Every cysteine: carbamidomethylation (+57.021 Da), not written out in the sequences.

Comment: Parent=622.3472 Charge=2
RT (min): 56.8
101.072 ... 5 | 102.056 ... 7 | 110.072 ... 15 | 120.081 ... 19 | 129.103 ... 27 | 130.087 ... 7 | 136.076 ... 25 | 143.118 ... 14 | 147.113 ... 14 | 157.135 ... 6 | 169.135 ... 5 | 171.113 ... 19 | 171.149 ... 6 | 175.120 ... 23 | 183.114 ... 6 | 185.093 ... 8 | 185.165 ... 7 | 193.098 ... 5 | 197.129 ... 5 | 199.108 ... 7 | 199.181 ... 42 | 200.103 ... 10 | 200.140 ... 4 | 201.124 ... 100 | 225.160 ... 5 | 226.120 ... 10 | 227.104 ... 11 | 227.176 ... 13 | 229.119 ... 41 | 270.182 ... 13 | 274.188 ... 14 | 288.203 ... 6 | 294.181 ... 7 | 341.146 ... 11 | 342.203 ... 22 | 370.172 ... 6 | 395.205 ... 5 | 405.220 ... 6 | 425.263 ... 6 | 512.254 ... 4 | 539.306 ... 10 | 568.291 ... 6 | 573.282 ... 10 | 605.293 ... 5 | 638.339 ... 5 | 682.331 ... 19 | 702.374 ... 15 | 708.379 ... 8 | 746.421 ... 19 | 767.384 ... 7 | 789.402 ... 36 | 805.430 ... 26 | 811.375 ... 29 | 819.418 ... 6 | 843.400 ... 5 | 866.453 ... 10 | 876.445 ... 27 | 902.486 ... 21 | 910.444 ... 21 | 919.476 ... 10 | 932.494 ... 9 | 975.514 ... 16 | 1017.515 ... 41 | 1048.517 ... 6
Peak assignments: a2 at 199.181, y8 at 1017.515, y6 at 789.402, imm. Y at 136.076, y1 at 175.120, b3 at 342.203, y7 at 902.486, imm. H at 110.072, y5 at 702.374, b2 at 227.176, y4 at 539.306, y3 at 425.263, y2 at 288.203, y6++ at 395.205
Possible identities: {"LLDLSYNHLR": "99%"}
Elemental formula: C56H90N16O16 | Precursor error: +6.2 ppm | Share of listed intensity explained: 30% | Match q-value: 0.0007 | From protein: Fibromodulin (FMOD, Q06828) | Observed mass: 1242.680 Da | Peptide ends: one end was not made by the enzyme | Stretches of unproven order: none

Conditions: Taxonomy: Homo sapiens. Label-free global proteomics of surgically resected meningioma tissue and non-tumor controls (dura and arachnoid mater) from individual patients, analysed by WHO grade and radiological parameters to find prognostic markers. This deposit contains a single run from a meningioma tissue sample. Recorded for this sample: material: brain tumor tissue; clinical group: meningioma. Enzyme used for proteolysis: trypsin. Precursors were fragmented using HCD; instrument: Q Exactive.